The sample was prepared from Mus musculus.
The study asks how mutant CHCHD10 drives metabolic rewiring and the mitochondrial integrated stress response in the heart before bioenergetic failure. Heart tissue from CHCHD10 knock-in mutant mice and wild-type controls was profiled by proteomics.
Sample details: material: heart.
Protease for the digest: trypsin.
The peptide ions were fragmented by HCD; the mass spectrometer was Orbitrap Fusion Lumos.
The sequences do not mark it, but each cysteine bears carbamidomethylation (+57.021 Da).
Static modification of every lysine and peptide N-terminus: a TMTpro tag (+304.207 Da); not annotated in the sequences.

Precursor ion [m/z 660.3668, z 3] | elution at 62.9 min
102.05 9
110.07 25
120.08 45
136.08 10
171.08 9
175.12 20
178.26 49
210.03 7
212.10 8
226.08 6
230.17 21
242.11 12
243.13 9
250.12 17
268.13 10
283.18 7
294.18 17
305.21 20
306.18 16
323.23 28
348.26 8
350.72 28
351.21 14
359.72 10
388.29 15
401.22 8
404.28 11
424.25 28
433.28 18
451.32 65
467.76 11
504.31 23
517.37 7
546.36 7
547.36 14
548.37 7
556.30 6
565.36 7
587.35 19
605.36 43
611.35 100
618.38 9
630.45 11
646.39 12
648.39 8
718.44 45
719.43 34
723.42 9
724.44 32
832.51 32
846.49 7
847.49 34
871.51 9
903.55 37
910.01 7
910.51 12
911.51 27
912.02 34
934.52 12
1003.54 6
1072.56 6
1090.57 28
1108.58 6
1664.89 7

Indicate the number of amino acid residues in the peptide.
The peptide has 12 residues.

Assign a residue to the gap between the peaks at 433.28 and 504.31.
Measured gap 71.03 versus residue mass 71.04: a match to alanine (A).

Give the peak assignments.
102.05 is E immonium | 120.08 is F immonium | 243.13 is int. LE | 305.21 is tag ion | 306.18 is y2^2 | 433.28 is b1 | 451.32 is y1 | 504.31 is b2 | 587.35 is b3-18 | 605.36 is b3 | 611.35 is y2 | 718.44 is b4 | 724.44 is y3 | 847.49 is b5 | 871.51 is y4 | 934.52 is b6 | 1003.54 is b7-18 | 1090.57 is b8-18 | 1108.58 is b8

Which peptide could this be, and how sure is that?
QATLESSSFLCK (prob. 99%)

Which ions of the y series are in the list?
y1, y2, y3 and y4.